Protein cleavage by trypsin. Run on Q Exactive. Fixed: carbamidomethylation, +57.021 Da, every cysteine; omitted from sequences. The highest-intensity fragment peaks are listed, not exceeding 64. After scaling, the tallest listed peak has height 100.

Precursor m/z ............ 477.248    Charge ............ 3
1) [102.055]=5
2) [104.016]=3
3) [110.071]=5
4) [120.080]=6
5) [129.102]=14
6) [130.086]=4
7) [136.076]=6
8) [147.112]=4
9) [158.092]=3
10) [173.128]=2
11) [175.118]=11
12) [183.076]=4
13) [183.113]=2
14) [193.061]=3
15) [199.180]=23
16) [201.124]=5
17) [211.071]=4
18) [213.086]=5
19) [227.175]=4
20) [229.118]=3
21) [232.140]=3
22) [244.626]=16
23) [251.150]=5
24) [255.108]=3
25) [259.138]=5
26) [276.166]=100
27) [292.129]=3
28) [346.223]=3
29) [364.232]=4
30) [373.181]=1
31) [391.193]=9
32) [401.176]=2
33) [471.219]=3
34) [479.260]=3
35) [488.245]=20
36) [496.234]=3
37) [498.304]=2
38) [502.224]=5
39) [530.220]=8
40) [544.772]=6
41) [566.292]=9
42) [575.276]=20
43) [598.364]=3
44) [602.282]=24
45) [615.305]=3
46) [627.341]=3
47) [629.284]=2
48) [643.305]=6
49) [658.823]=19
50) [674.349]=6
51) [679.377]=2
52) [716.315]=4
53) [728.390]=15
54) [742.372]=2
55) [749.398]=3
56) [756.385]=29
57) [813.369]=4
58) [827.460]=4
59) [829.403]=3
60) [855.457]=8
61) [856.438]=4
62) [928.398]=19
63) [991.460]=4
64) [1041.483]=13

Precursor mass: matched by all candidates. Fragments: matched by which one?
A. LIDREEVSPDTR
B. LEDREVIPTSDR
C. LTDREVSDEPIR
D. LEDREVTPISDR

A: LIDREEVSPDTR. In terms of matched b and y ions, the counts are 15 for A, 6 for B, 3 for C and 4 for D.

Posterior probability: 99%
Annotation:
276.166	y_2
756.385	b_6
602.282	y_10 2+
199.180	a_2
575.276	y_5
488.245	y_4
658.823	y_11 2+
244.626	y_4 2+
728.390	a_6
175.118	y_1
391.193	y_3
855.457	b_7
530.220	internal-DREE
674.349	y_6
544.772	y_9 2+
259.138	y_2-NH3
213.086	internal-PD
201.124	internal-ID-CO
102.055	imm E
827.460	a_7
227.175	b_2
627.341	b_5
158.092	y_1-NH3
229.118	internal-ID
471.219	y_4-NH3
498.304	b_4
401.176	internal-DRE
373.181	y_3-H2O